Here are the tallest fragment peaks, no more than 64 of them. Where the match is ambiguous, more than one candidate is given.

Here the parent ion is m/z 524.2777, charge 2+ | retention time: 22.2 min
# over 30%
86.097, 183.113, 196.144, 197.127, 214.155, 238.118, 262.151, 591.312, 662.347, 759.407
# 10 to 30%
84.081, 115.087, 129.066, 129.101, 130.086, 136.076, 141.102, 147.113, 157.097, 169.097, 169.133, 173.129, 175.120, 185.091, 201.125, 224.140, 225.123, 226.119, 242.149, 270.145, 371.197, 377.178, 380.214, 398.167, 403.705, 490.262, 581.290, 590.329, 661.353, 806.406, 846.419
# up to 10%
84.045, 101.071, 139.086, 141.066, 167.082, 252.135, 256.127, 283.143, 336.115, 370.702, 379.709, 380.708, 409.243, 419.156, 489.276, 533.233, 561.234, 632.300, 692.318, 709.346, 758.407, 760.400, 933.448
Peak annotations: imm(Q-17) (84.045), imm(K-17) (84.081), imm(L/I) (86.097), a1 (101.071), y1-18 (129.101), y1-17 (130.086), imm(Y) (136.076), y1 (147.113), a2 (214.155), b2-18 (224.140), b2-17 (225.123), b2 (242.149), internal-GDY (336.115), internal-PQGD (398.167), y7^2+ (403.705), y3 (409.243), y5 (581.290), y6-17 (692.318), y6 (709.346), y7 (806.406)
Candidates: {"QLPQGDYVK": "high"}
PTMs: none
Error: +1.1 ppm
Backbone bonds with an ion: 5 of 8
Protein: Disintegrin and metalloproteinase domain-containing protein 22 (Adam22, Q9R1V6)
Organism: Mus musculus
Precursor neutral mass: 1046.541 Da
Stretches of unproven order: Q1-L2, G5-D6, Y7-V8

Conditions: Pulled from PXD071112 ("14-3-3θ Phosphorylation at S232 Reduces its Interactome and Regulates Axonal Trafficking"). Biological source: Mus musculus. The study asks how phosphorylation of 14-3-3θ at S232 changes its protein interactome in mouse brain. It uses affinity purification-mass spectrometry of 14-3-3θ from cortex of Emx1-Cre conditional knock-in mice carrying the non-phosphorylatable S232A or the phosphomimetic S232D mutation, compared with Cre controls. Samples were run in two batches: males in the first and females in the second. Sample conditions: material: cerebral cortex; genotype: 14-3-3θ S232A knock-in; sex: male; time: 3 months of age; extract: anti-14-3-3θ immunoprecipitation. The sample was digested using trypsin. Instrument = LTQ Orbitrap Velos; fragmentation = HCD.